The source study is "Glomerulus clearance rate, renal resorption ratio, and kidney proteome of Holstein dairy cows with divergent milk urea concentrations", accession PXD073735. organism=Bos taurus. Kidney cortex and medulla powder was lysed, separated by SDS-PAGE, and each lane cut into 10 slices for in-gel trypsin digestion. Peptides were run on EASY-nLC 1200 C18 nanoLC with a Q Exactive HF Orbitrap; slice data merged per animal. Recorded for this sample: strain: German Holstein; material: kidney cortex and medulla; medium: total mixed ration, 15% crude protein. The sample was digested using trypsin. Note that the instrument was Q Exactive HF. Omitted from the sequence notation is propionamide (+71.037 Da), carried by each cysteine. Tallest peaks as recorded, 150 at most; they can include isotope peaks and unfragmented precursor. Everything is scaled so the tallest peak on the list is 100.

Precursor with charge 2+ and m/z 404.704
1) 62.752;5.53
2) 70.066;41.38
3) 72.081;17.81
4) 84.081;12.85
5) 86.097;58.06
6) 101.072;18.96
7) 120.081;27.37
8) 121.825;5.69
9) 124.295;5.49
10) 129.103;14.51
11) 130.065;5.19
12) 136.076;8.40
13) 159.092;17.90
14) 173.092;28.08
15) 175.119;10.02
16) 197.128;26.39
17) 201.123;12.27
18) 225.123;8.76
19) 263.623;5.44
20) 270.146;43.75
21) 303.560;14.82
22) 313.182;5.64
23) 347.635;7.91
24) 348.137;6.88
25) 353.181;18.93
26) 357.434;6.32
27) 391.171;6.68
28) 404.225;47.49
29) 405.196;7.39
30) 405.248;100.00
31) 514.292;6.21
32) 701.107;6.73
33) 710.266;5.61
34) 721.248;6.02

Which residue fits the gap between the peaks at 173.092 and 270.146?
The residue mass of proline (P) is 97.053, which matches the gap of 97.054.

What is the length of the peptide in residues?
The peptide is 7 residues long.

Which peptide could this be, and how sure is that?
[Gln->pyro-Glu]-QLQWPPG
ID confidence: 90%

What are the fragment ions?
70.066 = imm(P) | 86.097 = imm(L/I) | 101.072 = imm(Q) | 159.092 = imm(W) | 173.092 = y2 | 197.128 = a2 | 225.123 = b2 | 270.146 = y3 | 353.181 = b3

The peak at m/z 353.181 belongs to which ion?
m/z 353.181 = b3; the first 3 residues (QLQ), charge 1+.

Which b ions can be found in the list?
b2 and b3.

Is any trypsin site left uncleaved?
None present.